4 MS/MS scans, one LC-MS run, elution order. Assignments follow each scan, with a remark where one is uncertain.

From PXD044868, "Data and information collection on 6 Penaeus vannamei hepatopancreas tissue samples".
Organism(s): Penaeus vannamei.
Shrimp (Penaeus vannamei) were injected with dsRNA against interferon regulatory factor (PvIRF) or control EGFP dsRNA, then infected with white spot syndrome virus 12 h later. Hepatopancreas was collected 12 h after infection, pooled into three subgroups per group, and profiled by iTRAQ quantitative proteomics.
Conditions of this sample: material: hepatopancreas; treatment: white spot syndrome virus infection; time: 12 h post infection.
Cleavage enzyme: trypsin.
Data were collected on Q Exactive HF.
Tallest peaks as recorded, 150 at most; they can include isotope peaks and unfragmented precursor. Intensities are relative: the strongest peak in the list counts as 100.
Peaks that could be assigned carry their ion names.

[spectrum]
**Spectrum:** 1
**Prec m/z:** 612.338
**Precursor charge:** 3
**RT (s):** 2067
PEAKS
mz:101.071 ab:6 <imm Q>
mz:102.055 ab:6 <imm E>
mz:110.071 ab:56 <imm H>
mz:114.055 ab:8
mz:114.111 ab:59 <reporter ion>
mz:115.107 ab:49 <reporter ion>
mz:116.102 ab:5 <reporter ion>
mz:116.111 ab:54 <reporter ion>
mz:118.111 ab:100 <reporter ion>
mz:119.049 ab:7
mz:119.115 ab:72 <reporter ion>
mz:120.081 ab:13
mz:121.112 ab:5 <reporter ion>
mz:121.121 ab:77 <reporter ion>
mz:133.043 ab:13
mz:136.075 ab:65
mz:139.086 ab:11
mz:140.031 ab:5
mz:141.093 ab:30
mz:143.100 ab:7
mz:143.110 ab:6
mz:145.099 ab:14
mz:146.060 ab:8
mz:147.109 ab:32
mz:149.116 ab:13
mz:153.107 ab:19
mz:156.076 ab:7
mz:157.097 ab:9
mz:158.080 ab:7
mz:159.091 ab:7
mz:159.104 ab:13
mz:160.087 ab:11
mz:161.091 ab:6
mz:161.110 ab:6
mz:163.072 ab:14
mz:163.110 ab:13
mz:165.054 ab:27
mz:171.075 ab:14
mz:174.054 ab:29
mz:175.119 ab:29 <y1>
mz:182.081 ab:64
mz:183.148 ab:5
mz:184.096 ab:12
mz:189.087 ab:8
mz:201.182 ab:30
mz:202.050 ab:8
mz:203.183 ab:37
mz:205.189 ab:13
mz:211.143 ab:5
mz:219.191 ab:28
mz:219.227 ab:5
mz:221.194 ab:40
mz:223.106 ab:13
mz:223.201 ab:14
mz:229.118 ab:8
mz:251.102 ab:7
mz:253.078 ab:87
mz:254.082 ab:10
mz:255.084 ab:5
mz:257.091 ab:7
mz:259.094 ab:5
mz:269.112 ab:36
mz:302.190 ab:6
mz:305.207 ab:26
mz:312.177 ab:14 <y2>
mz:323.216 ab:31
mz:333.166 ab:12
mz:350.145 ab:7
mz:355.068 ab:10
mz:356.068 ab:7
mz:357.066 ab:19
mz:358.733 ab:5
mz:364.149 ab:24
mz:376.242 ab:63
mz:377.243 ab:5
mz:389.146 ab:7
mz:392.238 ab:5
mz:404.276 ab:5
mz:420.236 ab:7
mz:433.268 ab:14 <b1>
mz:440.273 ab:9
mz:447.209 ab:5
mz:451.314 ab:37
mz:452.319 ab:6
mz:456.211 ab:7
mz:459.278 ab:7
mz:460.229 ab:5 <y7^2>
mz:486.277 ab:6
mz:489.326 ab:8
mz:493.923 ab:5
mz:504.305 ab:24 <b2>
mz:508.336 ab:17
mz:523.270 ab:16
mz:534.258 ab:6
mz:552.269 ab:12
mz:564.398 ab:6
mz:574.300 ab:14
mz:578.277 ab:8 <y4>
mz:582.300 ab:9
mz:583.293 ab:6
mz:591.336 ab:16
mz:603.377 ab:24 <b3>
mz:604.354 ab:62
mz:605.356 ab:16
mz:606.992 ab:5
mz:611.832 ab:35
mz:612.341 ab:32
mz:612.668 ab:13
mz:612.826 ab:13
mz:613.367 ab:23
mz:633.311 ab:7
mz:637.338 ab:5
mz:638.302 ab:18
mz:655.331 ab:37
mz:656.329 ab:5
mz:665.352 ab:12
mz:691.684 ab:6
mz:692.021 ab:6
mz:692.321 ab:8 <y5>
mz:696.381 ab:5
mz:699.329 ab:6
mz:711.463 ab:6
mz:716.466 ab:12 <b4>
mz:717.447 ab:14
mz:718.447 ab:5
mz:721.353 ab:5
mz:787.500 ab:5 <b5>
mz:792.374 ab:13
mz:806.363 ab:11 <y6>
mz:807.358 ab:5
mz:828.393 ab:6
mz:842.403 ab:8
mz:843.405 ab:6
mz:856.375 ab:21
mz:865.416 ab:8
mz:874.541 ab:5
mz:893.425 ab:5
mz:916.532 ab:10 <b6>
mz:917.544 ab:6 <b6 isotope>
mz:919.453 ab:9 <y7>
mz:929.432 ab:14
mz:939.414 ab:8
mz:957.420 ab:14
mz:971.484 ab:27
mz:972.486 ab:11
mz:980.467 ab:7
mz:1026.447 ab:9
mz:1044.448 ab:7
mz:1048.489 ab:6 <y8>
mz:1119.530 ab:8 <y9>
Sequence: (itraq8)-QAVLAEINNHEHR (confidence 90%)
Modifications: an iTRAQ 8-plex tag on the N-terminus
Molecular formula: C71[13C]7H127N26[15N]O24

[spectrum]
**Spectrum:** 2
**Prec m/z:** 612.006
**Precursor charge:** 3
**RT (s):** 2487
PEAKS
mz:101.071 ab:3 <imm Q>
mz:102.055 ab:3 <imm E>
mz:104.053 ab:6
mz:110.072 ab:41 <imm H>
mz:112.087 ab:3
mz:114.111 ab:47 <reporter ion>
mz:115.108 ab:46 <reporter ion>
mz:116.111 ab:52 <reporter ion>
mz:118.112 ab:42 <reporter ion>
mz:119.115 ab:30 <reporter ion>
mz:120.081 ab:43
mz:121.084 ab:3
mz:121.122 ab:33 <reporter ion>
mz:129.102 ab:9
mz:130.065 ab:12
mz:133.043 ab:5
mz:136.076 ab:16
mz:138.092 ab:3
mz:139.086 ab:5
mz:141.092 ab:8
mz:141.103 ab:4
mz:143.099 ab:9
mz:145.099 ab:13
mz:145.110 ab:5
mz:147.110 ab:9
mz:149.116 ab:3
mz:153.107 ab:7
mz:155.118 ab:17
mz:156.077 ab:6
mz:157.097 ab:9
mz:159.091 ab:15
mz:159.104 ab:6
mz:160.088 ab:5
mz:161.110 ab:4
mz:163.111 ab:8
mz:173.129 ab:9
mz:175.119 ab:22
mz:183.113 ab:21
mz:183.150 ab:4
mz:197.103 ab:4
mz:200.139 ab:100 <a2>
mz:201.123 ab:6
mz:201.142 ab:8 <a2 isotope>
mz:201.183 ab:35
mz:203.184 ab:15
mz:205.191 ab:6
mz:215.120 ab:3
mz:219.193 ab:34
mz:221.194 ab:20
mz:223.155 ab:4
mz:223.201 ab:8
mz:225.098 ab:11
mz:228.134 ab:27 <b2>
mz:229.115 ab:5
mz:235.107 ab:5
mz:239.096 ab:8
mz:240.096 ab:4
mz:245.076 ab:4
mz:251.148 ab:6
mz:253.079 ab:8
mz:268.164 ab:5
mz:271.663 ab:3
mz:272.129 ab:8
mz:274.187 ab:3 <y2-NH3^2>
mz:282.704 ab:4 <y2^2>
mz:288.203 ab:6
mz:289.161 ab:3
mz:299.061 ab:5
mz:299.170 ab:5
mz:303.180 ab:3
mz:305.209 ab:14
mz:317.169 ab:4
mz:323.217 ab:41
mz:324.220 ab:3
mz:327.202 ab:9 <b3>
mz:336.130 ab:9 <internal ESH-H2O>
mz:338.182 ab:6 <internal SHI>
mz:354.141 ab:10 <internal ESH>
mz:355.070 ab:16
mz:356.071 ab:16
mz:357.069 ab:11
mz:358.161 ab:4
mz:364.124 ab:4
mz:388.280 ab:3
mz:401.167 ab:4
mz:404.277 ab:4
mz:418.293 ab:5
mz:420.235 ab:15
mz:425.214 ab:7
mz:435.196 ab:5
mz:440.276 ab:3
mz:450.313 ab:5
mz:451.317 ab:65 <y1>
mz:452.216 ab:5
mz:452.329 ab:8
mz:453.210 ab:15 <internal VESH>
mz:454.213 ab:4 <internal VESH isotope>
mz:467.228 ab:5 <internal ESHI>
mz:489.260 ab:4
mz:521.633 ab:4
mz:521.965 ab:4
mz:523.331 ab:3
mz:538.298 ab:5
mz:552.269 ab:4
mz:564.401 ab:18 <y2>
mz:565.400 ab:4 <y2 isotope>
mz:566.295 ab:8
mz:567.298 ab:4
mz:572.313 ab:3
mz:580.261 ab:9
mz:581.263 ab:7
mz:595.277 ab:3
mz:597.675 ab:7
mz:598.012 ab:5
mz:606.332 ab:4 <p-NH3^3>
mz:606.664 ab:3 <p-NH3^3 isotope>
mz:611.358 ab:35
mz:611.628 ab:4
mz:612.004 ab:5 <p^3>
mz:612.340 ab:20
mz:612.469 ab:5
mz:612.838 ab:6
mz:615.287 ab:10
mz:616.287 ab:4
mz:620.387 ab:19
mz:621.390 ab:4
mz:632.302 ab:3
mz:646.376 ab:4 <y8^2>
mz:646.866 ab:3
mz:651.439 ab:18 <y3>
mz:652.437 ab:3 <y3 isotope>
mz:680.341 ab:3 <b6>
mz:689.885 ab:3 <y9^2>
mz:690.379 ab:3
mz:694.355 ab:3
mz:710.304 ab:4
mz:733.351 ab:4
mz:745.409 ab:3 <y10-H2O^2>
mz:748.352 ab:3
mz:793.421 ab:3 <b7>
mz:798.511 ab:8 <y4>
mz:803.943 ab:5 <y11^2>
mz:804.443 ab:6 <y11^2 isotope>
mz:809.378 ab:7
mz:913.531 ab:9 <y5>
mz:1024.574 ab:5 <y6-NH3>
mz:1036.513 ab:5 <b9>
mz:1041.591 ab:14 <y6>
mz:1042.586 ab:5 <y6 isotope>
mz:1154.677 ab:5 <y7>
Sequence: NLVESHIQDFSLK(itraq8) (confidence 99%)
Modifications: an iTRAQ 8-plex tag on K13
Molecular formula: C75[13C]7H132N21[15N]O25

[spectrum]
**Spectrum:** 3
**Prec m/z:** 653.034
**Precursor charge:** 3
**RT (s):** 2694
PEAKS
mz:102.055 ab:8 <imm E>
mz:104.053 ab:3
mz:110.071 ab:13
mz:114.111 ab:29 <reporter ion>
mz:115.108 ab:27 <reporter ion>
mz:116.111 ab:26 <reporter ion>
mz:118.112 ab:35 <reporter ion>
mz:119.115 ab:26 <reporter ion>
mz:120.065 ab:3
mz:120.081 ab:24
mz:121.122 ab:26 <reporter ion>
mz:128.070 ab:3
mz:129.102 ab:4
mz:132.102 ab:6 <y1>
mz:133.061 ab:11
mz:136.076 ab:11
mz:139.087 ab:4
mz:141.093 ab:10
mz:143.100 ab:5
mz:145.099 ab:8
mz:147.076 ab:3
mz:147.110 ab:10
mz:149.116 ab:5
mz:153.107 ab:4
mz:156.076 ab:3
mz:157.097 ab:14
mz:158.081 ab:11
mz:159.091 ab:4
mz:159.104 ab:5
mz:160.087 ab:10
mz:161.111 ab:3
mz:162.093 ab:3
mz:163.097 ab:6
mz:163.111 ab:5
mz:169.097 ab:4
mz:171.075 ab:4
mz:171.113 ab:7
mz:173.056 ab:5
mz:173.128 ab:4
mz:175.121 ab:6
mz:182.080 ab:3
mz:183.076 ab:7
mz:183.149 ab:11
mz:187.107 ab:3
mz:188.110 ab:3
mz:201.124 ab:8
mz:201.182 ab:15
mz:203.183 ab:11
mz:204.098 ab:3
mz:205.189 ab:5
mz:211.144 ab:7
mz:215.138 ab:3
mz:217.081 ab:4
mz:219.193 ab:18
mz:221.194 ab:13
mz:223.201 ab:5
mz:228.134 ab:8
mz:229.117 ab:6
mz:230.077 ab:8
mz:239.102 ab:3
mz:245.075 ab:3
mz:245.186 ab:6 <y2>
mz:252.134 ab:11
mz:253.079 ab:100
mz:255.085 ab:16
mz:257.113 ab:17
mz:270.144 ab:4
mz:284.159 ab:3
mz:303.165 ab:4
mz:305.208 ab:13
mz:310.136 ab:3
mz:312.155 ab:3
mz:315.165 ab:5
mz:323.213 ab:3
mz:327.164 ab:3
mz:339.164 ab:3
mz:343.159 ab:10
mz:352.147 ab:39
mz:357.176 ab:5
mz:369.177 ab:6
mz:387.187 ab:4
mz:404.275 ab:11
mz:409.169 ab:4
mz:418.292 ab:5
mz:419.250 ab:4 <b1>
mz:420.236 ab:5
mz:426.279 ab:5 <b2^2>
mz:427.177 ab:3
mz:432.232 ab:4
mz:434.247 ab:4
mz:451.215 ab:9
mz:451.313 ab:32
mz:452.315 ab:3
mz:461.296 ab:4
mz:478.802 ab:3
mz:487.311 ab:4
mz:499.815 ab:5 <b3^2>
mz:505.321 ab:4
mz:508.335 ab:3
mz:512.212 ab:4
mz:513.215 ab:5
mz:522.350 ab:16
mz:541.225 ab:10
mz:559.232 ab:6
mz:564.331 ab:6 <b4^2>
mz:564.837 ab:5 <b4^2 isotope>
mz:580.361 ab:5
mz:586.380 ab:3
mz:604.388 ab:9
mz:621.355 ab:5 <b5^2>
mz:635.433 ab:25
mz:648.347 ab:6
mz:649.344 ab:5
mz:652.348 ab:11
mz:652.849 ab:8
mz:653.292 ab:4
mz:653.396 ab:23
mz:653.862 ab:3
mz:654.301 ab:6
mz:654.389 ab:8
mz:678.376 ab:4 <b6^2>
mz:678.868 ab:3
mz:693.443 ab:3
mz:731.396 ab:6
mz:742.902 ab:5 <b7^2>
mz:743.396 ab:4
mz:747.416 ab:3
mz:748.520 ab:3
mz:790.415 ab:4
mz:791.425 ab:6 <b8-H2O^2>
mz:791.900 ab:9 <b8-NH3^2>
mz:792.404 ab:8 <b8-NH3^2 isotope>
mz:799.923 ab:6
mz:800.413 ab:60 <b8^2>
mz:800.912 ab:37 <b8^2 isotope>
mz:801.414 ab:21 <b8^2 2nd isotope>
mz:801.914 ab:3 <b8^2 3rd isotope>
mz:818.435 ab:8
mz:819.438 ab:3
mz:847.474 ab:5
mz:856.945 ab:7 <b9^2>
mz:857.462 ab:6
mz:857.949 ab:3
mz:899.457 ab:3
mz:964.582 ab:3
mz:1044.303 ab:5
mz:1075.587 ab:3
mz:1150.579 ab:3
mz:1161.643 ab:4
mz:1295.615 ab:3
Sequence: (itraq8)-NK(itraq8)FENNEDLLL (confidence 90%)
Modifications: an iTRAQ 8-plex tag on the N-terminus and an iTRAQ 8-plex tag on K2
Molecular formula: C73[13C]14H141N21[15N]2O27

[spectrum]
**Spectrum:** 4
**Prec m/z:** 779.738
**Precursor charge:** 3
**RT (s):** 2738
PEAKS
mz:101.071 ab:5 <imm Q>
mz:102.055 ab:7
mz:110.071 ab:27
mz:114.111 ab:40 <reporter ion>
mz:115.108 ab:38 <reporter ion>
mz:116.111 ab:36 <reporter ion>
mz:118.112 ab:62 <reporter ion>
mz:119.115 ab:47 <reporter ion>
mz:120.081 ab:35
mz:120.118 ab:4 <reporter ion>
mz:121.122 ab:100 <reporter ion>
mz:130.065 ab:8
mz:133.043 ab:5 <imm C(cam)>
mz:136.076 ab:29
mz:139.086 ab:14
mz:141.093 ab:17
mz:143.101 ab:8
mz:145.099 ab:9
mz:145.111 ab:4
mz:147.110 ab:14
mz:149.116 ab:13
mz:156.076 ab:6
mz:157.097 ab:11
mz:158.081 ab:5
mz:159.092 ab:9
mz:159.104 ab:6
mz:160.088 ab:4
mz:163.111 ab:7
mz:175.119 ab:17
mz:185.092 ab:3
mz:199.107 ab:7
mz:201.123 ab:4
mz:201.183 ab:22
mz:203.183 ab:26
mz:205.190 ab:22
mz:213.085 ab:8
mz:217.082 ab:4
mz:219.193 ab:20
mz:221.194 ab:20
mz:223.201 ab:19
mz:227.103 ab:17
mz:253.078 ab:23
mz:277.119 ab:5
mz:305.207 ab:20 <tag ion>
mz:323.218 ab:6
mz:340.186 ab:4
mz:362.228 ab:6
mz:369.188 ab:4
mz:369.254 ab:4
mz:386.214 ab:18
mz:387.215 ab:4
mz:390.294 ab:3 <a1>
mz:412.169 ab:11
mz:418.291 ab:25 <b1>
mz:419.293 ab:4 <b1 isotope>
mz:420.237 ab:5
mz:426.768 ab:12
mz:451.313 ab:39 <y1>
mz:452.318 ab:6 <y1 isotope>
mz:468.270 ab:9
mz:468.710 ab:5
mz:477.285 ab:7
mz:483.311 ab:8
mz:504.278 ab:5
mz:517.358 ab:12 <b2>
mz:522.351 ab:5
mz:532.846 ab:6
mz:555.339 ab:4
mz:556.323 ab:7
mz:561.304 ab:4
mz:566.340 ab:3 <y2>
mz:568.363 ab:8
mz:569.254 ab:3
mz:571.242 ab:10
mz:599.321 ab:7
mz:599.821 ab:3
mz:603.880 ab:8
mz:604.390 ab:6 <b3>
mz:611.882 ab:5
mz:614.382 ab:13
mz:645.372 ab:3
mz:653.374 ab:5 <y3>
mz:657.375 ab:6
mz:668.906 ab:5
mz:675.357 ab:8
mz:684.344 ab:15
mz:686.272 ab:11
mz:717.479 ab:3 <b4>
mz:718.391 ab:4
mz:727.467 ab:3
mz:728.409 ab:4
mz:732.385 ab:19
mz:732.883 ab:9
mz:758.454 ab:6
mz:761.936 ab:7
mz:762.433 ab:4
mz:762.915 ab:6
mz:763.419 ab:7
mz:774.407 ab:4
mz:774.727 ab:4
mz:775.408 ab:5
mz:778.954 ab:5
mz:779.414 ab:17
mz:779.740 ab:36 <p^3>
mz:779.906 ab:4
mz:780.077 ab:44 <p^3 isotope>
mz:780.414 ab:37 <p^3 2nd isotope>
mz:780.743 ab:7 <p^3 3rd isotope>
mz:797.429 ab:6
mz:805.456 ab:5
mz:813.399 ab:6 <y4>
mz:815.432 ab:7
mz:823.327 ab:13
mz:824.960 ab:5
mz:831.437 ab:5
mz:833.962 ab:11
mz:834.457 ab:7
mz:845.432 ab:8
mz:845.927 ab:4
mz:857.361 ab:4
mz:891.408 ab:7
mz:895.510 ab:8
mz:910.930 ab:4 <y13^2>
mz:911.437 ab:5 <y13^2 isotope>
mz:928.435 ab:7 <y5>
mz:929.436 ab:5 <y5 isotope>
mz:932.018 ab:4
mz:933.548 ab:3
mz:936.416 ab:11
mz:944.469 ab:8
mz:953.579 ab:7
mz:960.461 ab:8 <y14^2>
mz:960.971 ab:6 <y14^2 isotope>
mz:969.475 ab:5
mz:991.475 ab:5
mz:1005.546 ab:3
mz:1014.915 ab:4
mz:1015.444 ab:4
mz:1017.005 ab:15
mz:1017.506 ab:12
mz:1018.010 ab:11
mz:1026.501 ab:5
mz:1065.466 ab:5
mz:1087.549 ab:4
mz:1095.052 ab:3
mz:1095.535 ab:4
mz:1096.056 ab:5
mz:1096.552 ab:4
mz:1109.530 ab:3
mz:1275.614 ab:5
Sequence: (itraq8)-LVSLSEQNLVDC(cam)SDK(itraq8) with a sodium ion in place of a proton (+21.982 Da) (unlocalised) (confidence 35%) / something unlisted (confidence 65%)